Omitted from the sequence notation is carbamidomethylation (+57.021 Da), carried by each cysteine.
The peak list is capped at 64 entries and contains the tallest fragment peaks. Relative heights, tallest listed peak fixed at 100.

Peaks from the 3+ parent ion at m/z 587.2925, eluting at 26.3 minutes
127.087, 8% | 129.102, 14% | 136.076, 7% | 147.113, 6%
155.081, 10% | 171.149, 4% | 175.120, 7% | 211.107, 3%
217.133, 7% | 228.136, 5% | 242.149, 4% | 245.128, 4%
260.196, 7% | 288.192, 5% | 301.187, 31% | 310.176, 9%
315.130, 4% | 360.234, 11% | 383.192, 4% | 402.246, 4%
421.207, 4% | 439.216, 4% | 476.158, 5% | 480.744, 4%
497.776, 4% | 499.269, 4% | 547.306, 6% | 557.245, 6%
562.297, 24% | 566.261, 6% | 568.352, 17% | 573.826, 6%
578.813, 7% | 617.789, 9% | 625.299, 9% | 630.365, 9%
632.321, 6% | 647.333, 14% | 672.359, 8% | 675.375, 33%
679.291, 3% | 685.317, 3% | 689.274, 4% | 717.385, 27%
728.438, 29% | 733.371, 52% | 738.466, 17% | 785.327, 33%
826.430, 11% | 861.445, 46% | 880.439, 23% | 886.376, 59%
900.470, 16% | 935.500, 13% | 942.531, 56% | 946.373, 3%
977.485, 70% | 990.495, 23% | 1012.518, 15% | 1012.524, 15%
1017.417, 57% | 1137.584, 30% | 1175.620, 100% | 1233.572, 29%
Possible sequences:
  LNEAVNEEWLSDKGR - 99%
Monoisotopic mass: 1758.8537 Da | Intensity explained: 17% | Backbone bonds with an ion: 8 of 14 | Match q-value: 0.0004 | Measured neutral mass: 1758.856 Da
Explained peaks:
| m/z | ion |
|---|---|
| 175.120 | y1 |
| 360.234 | y3 |
| 562.297 | y5 |
| 675.375 | y6 |
| 861.445 | y7 |
| 990.495 | y8 |
| 1233.572 | y10 |
| 228.136 | b2 |
| 211.107 | b2-NH3 |
Probable second peptide in the scan: GPMTCWEYK (2+, m/z 586.25): y1 147.113, b2 155.081, y2 310.176, y3 439.216, y4 625.299, y5 785.327, y6 886.376, y7 1017.417

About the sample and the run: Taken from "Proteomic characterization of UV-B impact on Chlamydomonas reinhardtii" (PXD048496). Species: Chlamydomonas reinhardtii. Recorded for this sample: material: cells, membrane-enriched pellet; treatment: UV-B; time: 16 h; medium: High Salt Medium. Proteins were cut into peptides with trypsin. Acquisition instrument: Q Exactive HF.